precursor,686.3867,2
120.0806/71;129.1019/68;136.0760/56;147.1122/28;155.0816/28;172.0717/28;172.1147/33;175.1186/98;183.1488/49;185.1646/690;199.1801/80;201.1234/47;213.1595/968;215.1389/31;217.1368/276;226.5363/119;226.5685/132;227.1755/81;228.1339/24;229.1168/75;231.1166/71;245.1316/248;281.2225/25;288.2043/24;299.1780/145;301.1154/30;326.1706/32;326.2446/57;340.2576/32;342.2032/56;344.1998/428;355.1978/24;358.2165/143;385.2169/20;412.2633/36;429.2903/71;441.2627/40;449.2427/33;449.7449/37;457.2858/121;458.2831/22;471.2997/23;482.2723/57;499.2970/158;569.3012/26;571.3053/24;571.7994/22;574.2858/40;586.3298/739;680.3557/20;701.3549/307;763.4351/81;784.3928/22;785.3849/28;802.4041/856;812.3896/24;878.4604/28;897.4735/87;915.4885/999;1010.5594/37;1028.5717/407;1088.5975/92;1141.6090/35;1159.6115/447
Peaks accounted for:
m/z 175.1186: y1
m/z 185.1646: a2
m/z 199.1801: internal LL-CO
m/z 213.1595: b2
m/z 215.1389: internal LT
m/z 217.1368: internal ML-CO
m/z 227.1755: internal LL
m/z 228.1339: internal NI
m/z 231.1166: internal VM
m/z 245.1316: internal ML
m/z 288.2043: y2
m/z 344.1998: b3
m/z 358.2165: internal MLL
m/z 385.2169: y3-NH3
m/z 429.2903: a4
m/z 449.2427: y8-H2O++
m/z 449.7449: y8-H2O++ isotope
m/z 457.2858: b4
m/z 482.2723: y4-NH3
m/z 499.2970: y4
m/z 569.3012: y5-NH3
m/z 571.3053: y10-H2O++
m/z 571.7994: y10-NH3++
m/z 586.3298: y5
m/z 701.3549: y6
m/z 784.3928: y7-H2O
m/z 785.3849: y7-NH3
m/z 802.4041: y7
m/z 897.4735: y8-H2O
m/z 915.4885: y8
m/z 1010.5594: y9-H2O
m/z 1028.5717: y9
m/z 1141.6090: y10-H2O
m/z 1159.6115: y10
Sequences that fit:
- LVMLLTDSPNIR | 0.99
PTMs: none; Calculated mass: 1370.7592 Da; Error: -0.2 ppm; Bond coverage: 9 of 11; From protein: Lysine--tRNA ligase (lysS, H9UDF1); Species: Fervidobacterium pennivorans; Precursor neutral mass: 1370.759 Da
Probable co-eluting peptide: LVEVLINGEPIDPEKVYK, 3+, precursor 685.71. Ions: y1 147.1122, b3 342.2032, y6 763.4351, y7 878.4604, y9 1088.5975

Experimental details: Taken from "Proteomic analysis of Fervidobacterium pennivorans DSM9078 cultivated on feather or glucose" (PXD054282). This sample is of Fervidobacterium pennivorans DSM 9078 origin. Sample details: strain: DSM 9078; genome: CP003260. Enzyme used for proteolysis: trypsin. The mass spectrometer used for acquisition was Orbitrap Exploris 480.